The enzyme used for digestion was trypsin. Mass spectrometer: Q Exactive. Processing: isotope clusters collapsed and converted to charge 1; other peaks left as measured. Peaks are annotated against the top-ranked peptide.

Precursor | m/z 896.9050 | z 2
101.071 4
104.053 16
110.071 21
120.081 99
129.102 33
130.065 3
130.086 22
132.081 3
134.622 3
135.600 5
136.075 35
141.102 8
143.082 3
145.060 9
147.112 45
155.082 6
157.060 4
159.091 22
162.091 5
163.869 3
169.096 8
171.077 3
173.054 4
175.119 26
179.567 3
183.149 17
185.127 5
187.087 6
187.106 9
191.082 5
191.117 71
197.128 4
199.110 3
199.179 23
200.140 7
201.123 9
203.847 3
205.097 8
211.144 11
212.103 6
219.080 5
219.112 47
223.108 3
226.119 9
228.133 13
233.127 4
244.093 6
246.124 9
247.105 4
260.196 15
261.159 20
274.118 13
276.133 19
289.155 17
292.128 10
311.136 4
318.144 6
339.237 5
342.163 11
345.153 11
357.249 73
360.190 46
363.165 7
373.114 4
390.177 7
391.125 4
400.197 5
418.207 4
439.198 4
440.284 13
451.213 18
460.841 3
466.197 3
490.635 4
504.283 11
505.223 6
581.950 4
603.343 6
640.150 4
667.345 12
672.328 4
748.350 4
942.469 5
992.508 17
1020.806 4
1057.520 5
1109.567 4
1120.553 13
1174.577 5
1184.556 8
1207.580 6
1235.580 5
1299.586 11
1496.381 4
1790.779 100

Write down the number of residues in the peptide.
16 residues long.

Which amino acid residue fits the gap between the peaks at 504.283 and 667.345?
The peaks are 163.062 apart, matching tyrosine (Y) with residue mass 163.063.

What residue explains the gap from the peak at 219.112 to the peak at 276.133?
Delta = 57.021; match: glycine (G) (residue mass 57.021).

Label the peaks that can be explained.
147.112 = y1, 260.196 = y2, 357.249 = y3, 504.283 = y4, 667.345 = y5, 942.469 = y7, 219.112 = b2, 276.133 = b3, 363.165 = b4, 129.102 = y1-H2O, 130.086 = y1-NH3, 339.237 = y3-H2O, 440.284 = y4-CH4SO, 603.343 = y5-CH4SO, 345.153 = b4-H2O, 191.117 = a2, 145.060 = internal-GS, 173.054 = internal-DG, 183.149 = internal-PL-CO, 191.082 = internal-SM-CO, 205.097 = internal-FG, 211.144 = internal-PL, 219.080 = internal-SM, 244.093 = internal-DGA, 292.128 = internal-QY, 390.177 = internal-NFQ, 391.125 = internal-GSMD, 439.198 = internal-FQY, 101.071 = imm. Q, 104.053 = imm. M, 120.081 = imm. F, 136.075 = imm. Y

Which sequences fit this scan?
AFGSMDGANFQYM(ox)PLK [confident, 99%]